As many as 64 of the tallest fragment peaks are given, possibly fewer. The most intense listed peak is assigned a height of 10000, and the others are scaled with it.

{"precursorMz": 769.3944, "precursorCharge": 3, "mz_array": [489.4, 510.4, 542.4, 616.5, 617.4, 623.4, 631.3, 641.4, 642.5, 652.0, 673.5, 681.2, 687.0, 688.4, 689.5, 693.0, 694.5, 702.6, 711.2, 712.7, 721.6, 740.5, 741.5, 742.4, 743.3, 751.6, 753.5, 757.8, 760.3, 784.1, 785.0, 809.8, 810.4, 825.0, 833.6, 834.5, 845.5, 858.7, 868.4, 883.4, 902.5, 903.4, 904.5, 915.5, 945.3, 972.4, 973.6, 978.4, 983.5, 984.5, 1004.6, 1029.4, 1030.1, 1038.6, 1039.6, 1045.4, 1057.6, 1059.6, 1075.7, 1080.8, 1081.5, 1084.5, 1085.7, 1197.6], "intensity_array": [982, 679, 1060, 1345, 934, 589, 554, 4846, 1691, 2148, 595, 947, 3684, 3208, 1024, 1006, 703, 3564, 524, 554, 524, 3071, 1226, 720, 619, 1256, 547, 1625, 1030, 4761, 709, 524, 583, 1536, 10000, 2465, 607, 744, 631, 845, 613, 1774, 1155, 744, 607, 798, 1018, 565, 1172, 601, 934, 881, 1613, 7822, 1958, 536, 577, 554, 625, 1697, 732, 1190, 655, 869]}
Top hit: VMPTLVVYTAN[Deamidated]GSGGGLAQNDIK
Probability correct: 95%
Competing matches: none close
Molecular formula: C100H164N26O34S | Share of listed intensity explained: 61% | Bonds covered: 14 of 22 | Order taken from the database: V1-M2, P3-L5, N11-G12, S13-G14, N20-I22
Identified fragments: 489.4 = y4; 542.4 = b5; 616.5 = y13²⁺; 623.4 = b6-H2O; 641.4 = b6; 642.5 = b6 iso1; 652.0 = y14²⁺; 688.4 = y6; 689.5 = y6 iso1; 702.6 = y15²⁺; 740.5 = b7; 741.5 = b7 iso1; 753.5 = b16²⁺; 784.1 = y16²⁺; 833.6 = y17²⁺; 845.5 = b18²⁺; 883.4 = y18²⁺; 903.4 = b8; 904.5 = b8 iso1; 915.5 = y9; 1004.6 = b9; 1038.6 = y21²⁺; 1057.6 = b10-H2O; 1059.6 = y11; 1075.7 = b10; 1080.8 = b22²⁺

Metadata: Species listed for the study: Bathymodiolus thermophilus and Bathymodiolus azoricus. Digestion protease: trypsin. MS2 resolution: low (0.5 m/z tolerance).